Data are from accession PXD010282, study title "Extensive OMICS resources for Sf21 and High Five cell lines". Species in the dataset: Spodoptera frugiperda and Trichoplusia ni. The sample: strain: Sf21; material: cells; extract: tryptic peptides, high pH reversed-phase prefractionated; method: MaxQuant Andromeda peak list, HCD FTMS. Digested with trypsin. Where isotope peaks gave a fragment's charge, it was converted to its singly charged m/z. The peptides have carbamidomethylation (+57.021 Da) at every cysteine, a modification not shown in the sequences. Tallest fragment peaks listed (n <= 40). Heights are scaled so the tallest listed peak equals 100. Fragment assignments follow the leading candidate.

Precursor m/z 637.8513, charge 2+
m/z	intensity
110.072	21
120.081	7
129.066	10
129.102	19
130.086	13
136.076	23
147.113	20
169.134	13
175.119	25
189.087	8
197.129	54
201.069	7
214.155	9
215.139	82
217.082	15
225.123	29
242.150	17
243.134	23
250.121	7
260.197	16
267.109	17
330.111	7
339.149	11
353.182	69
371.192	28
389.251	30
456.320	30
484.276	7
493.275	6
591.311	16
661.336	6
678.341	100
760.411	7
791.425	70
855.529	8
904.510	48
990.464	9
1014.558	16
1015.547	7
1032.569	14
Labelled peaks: 175.12 is y1 +R; 389.25 is y3 +TL; 591.31 is y5 +SD; 678.34 is y6 +S; 791.43 is y7 +I; 904.51 is y8 +L; 1032.57 is y9 +Q; 243.13 is b2 +EL; 371.19 is b3 +Q; 484.28 is b4 +L; 1014.56 is y9-H2O; 1015.55 is y9-NH3; 225.12 is b2-H2O; 353.18 is b3-H2O; 215.14 is a2; 189.09 is internal DT-CO; 214.16 is internal LQ-CO; 217.08 is internal DT; 242.15 is internal LQ
Rank 1: ELQLISSDTLR
How sure: 99%
Elemental formula: C54H95N15O20 | Theoretical neutral mass: 1273.6878 Da | Mass error: +0.2 ppm | Intensity explained: 66% | Observed mass: 1273.688 Da